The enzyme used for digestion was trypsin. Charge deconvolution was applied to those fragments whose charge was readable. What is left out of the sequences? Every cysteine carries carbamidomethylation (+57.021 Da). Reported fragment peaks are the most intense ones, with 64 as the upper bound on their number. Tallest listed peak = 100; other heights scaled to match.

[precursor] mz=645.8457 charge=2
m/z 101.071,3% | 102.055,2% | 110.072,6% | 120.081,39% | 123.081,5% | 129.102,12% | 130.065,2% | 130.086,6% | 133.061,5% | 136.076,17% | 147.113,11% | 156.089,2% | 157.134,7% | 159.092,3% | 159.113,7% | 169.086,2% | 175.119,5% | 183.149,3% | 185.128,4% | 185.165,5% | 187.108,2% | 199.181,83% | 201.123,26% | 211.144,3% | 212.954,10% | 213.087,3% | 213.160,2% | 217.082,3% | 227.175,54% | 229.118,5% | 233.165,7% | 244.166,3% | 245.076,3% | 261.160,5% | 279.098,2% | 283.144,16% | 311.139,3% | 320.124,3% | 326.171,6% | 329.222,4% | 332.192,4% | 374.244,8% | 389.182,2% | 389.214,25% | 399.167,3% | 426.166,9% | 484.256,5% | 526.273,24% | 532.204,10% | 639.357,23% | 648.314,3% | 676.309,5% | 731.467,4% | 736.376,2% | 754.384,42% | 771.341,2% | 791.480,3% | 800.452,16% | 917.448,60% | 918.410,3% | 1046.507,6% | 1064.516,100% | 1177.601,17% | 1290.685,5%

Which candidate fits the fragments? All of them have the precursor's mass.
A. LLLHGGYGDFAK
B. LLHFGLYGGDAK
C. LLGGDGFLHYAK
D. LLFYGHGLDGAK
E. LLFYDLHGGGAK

LLFYDLHGGGAK (E). The matched b and y ions number 4 for A, 4 for B, 4 for C, 7 for D and 11 for E.

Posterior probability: 99%
Interpreted peaks: imm. H (110.072), imm. F (120.081), y1-H2O (129.102), y1-NH3 (130.086), imm. Y (136.076), y1 (147.113), a2 (199.181), y2-NH3 (201.123), b2 (227.175), int. DL (229.118), int. LF-CO (233.165), int. LF (261.160), int. YD (279.098), int. FY-CO (283.144), int. FY (311.139), y4 (332.192), b3 (374.244), y5 (389.214), int. FYD (426.166), y6 (526.273), y7 (639.357), y8-H2O (736.376), y8 (754.384), y9 (917.448), y10-H2O (1046.507), y10 (1064.516), y11 (1177.601), prec (1290.685)